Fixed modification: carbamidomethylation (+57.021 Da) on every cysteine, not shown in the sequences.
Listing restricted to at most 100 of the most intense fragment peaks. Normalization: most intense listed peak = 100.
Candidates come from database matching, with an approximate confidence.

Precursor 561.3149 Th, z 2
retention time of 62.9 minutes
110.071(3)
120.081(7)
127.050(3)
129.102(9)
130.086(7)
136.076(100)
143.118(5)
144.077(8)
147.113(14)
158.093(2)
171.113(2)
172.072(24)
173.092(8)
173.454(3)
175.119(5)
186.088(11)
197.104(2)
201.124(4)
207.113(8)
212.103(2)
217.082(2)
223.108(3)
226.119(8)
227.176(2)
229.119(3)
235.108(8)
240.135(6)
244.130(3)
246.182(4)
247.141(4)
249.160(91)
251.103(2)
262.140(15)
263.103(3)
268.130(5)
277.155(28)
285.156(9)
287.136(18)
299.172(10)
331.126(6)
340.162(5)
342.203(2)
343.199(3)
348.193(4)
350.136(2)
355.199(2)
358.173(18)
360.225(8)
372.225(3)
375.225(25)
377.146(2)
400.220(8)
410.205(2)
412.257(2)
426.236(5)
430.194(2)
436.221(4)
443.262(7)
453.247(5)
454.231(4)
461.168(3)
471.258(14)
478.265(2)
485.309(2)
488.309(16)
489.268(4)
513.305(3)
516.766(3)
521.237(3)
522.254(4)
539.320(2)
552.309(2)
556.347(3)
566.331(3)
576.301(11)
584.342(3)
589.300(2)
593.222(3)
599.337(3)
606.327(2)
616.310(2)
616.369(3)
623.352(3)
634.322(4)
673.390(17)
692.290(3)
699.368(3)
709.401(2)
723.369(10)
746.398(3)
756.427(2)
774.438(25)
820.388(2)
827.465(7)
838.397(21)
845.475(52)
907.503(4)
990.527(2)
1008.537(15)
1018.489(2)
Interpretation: IYATGQILDK
Chance of being right: 99%
Modifications: none
Elemental formula: C51H84N12O16
Error: +2.2 ppm
Matched intensity: 66%
Bonds covered: 9 of 9
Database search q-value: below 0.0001
Protein: Autotransporter beta-domain protein (HMPREF0397_1283, D5RDJ8)
Protein positions: 2064-2073
Organism: Fusobacterium nucleatum
Measured neutral mass: 1120.615 Da
Order not shown by the fragments: none
Fragment annotation: y1-H2O (129.102), y1-NH3 (130.086), imm(Y) (136.076), y1 (147.113), internal GQ-CO (158.093), internal AT (173.092), internal GQ (186.088), internal LD-CO (201.124), internal YA-CO (207.113), internal IL (227.176), internal LD (229.119), internal YA (235.108), y2-H2O (244.130), a2 (249.160), y2 (262.140), b2 (277.155), internal TGQ (287.136), internal GQI (299.172), internal ILD (342.203), b3 (348.193), internal ATGQ (358.173), y3 (375.225), internal TGQI (400.220), internal GQIL (412.257), y4 (488.309), parent-H2O++ (552.309), y5-NH3 (599.337), a6 (606.327), b6-H2O (616.310), y5 (616.369), b6 (634.322), y6 (673.390), y7-H2O (756.427), y7 (774.438), y8-H2O (827.465), y8 (845.475), y9-H2O (990.527), y9 (1008.537)
Likely also present: NGIDFSENVK, charge 2, m/z 561.78; its peaks: b2 (172.072), y2 (246.182), b3 (285.156), y3 (360.225), y4 (489.268), y5 (576.301), y6 (723.369), y7 (838.397)

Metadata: Sampled organism(s): Fusobacterium nucleatum subsp. nucleatum ATCC 23726. The sample: strain: ATCC 23726; material: cells; genome: NZ_CP028109.1. Protease for the digest: trypsin. Spectra from Orbitrap Fusion, fragmentation method HCD.